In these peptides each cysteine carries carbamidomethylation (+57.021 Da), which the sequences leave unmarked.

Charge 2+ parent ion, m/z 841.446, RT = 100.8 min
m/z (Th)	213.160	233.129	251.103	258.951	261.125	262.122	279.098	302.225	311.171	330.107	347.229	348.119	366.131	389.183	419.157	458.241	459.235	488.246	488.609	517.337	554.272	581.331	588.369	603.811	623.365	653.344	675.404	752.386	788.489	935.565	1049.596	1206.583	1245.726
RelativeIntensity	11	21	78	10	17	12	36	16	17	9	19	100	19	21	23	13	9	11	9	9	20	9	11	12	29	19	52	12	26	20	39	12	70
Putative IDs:
1) DYSAPVNFISAGLK(lac)K | fair
Neutral mass: 1680.877 Da
Assigned peaks:
mz,ion
251.103,a2
279.098,b2
311.171,PVN internal
347.229,y2
348.119,b3-H2O
366.131,b3
419.157,b4-H2O
458.241,PVNF internal
517.337,y4
588.369,y5
623.365,y11²⁺
675.404,y6
788.489,y7
935.565,y8
1049.596,y9
1245.726,y11

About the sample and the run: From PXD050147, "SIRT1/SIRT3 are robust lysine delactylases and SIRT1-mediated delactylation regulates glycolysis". The sample was taken from Homo sapiens. Recorded for this sample: strain: HepG2; material: cells; health: hepatoblastoma; genotype: SIRT1 knockout; extract: lysine lactylation peptide enrichment (pan anti-Kla). Proteins were cut into peptides with trypsin. Recorded with HCD fragmentation (instrument: Q Exactive HF).